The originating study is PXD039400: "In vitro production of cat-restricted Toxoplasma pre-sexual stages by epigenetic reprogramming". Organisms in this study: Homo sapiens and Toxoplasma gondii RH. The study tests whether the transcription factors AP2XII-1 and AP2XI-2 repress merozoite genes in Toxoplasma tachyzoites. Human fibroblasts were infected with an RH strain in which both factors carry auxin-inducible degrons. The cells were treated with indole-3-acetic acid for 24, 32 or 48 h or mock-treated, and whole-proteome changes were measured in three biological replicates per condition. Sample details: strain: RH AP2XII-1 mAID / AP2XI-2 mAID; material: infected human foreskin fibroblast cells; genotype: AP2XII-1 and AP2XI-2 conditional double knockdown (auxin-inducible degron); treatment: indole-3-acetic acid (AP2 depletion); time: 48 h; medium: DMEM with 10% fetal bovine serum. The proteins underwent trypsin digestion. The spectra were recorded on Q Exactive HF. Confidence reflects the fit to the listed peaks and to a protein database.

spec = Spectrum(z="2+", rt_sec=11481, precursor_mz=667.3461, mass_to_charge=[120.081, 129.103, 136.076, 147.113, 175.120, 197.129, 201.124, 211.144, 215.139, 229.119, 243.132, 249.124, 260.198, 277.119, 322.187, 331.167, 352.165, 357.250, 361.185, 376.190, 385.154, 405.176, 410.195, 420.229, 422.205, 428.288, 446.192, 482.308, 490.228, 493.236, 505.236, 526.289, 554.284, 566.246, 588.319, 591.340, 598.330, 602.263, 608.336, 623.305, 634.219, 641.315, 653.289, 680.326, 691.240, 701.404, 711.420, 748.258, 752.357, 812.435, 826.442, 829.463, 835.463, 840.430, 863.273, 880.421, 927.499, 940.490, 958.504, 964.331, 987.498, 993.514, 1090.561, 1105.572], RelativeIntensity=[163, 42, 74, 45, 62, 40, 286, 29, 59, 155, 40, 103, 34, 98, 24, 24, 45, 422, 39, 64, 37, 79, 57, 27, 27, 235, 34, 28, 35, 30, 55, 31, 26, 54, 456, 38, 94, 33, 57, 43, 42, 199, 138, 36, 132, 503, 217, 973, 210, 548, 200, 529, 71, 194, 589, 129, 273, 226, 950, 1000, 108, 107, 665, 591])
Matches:
* DLFEQLC[+57.0215]APLK: near certain, 99%
Mods: carbamidomethylation on C7
Elemental formula: C60H96N14O18S
Share of listed intensity explained: 47%
Backbone bonds with an ion: 9 of 10
Source protein: DnaK family domain containing protein (BN1205_012935, A0A125YRM9)
Location: 431-441
Species: Toxoplasma gondii
Assigned peaks: y1 (147.11); y2 (260.20); y3 (357.25); y4 (428.29); y5 (588.32); y6 (701.40); y7 (829.46); y8 (958.50); y9 (1105.57); b2 (229.12); b3 (376.19); b4 (505.24); y1-H2O (129.10); y7-NH3 (812.44); y8-H2O (940.49); a2 (201.12); int PL (211.14); int FE-CO (249.12); int FE (277.12); int FEQ (405.18); immonium F (120.08)